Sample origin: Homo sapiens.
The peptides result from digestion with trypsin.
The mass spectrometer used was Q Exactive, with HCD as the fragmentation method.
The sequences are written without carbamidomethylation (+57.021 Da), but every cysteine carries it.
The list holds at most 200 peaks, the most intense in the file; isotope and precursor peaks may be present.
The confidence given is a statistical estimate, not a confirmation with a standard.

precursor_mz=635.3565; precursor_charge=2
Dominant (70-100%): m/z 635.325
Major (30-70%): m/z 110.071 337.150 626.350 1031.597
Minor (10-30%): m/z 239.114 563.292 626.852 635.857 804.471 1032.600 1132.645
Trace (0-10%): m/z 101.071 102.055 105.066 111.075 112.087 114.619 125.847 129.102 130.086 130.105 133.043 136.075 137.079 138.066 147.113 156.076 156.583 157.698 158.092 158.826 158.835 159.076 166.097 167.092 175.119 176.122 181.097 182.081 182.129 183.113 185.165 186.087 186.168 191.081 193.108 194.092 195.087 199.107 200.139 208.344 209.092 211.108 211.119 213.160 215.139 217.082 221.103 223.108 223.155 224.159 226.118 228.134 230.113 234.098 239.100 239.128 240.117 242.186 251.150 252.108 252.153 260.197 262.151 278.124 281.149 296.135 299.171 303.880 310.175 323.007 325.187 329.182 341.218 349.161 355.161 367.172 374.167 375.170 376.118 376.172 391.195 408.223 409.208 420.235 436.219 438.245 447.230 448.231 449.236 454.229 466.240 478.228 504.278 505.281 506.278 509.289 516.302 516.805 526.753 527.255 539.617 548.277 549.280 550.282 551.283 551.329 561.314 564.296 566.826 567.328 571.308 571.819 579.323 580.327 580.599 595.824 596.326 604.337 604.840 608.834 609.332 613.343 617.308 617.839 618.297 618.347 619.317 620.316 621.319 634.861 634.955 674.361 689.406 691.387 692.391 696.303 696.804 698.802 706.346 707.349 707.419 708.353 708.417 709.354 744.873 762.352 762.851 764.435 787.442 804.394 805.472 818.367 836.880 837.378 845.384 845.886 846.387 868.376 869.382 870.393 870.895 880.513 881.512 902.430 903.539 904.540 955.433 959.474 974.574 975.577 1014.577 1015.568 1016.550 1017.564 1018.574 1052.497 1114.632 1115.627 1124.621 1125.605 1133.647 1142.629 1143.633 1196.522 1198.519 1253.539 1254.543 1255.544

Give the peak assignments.
175.119: y1 +R, 262.151: y2 +S, 563.292: y5 +GPF, 691.387: y6 +K, 804.471: y7 +L, 903.539: y8 +V, 974.574: y9 +A, 1031.597: y10 +G, 516.302: y10++, 1132.645: y11 +T, 566.826: y11++, 239.114: b2 +HT, 296.135: b3 +G, 367.172: b4 +A, 466.240: b5 +V, 579.323: b6 +L, 707.419: b7 +K, 764.435: b8 +G, 158.092: y1-NH3, 674.361: y6-NH3, 787.442: y7-NH3, 1014.577: y10-NH3, 1114.632: y11-H2O, 221.103: b2-H2O, 278.124: b3-H2O, 349.161: b4-H2O, 448.231: b5-H2O, 561.314: b6-H2O, 689.406: b7-H2O, 211.119: a2, 438.245: a5, 551.329: a6, 626.350: parent-H2O++, 159.076: TG internal, 185.165: VL-CO internal, 213.160: VL internal, 228.134: GAV internal, 230.113: TGA internal, 242.186: LK internal, 329.182: TGAV internal, 341.218: GAVL internal, 110.071: imm(H), 112.087: imm(R-NH3), 111.075: imm(H) iso1, 176.122: y1 iso1, 240.117: b2 iso1, 449.236: b5-H2O iso1, 516.805: y10++ iso1, 564.296: y5 iso1, 567.328: y11++ iso1, 580.327: b6 iso1, 626.852: parent-H2O++ iso1, 692.391: y6 iso1, 708.417: b7 iso1, 805.472: y7 iso1, 904.540: y8 iso1, 975.577: y9 iso1, 1032.600: y10 iso1, 1115.627: y11-H2O iso1, 1133.647: y11 iso1

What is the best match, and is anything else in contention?
1) HTGAVLKGPFSR [almost certain]

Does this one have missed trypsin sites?
1, located after K7.

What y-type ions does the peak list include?
y1, y2, y5, y6, y7, y8, y9, y10 and y11.

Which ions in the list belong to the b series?
b2, b3, b4, b5, b6, b7 and b8.